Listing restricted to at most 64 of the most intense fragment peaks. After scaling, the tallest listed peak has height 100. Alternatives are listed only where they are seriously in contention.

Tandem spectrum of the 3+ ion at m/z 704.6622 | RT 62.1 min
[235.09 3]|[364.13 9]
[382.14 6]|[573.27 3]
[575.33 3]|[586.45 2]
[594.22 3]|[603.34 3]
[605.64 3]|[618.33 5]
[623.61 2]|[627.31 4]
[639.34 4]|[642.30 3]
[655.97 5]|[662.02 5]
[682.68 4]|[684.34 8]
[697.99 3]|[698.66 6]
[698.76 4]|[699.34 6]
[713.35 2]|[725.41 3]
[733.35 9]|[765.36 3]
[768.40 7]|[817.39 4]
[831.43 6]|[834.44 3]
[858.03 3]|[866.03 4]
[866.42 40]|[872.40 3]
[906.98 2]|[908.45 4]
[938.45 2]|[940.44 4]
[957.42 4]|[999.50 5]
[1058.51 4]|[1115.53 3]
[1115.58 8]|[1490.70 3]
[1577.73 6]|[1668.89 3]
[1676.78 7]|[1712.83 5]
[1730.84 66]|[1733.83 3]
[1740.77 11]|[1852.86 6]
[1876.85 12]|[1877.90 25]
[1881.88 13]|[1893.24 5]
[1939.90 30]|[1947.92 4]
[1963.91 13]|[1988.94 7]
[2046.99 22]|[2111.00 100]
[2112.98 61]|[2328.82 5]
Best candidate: FSM(+15.99)PGFKGEGPEVDM(+15.99)NLPK
Certainty: fairly confident, 90%
Modified residues: oxidation on M3 and oxidation on M15 | Precursor mass error: -2.6 ppm | Matched intensity: 23% | Bond coverage: 7 of 18 | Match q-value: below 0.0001 | Source protein: Neuroblast differentiation-associated protein AHNAK (AHNAK, Q09666) | Organism: Homo sapiens | Order not shown by the fragments: F1-S2, G5-E9, P11-V13, M15-K19
Peak identities:
618.33: y5
733.35: y6
1058.51: y9
1115.53: y10
817.39: y15(2+)
1730.84: y16
1877.90: y17
382.14: b3
642.30: y12-18(2+)
1712.83: y16-18
364.13: b3-18
698.66: prec-18(3+)

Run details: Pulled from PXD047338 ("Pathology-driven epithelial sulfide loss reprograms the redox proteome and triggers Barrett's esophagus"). Origin (species): Homo sapiens. Experimental condition: material: esophageal biopsy. The proteins had been digested by trypsin. MS instrument: timsTOF Pro 2.